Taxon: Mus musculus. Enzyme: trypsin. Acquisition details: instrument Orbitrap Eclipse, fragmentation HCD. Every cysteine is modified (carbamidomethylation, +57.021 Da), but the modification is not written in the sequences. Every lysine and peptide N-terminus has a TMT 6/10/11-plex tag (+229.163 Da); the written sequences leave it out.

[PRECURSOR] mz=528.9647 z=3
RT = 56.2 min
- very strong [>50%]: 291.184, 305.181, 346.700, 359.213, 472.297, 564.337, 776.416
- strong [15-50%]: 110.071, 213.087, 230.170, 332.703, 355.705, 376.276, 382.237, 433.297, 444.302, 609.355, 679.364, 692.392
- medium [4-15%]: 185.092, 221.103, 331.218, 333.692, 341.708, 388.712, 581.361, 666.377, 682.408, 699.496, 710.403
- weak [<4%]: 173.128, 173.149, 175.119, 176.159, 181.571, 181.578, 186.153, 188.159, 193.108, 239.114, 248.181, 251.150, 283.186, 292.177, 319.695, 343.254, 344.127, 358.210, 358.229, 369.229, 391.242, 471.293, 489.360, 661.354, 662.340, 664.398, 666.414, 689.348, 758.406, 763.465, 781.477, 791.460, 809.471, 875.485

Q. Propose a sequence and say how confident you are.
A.
#1 EIHTVPDMGK | firm

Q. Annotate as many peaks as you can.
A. y1 (376.28), y2 (433.30), y3 (564.34), y4 (679.36), y5 (776.42), y5++ (388.71), y6 (875.49), b1 (359.21), b2 (472.30), b3 (609.36), b3++ (305.18), b4 (710.40), b4++ (355.71), b5 (809.47), y4-H2O (661.35), y4-NH3 (662.34), y5-H2O (758.41), b4-H2O (692.39), b4-H2O++ (346.70), b5-H2O (791.46), a1 (331.22), a2 (444.30), a3 (581.36), a4 (682.41), a5 (781.48), internal-PD-CO (185.09), internal-PD (213.09), internal-HT-H2O (221.10), internal-HT (239.11), internal-IH (251.15), internal-PDM (344.13), imm. H (110.07), cleaved tag (230.17)

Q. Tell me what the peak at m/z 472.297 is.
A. Peak m/z 472.297 -> b2: the first 2 residues (EI), charge 1+.

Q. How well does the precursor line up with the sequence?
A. Theoretical m/z = 528.9655, thus error = -1.5 ppm.

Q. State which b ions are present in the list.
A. b1, b2, b3, b4 and b5.

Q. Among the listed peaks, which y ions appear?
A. y1, y2, y3, y4, y5 and y6.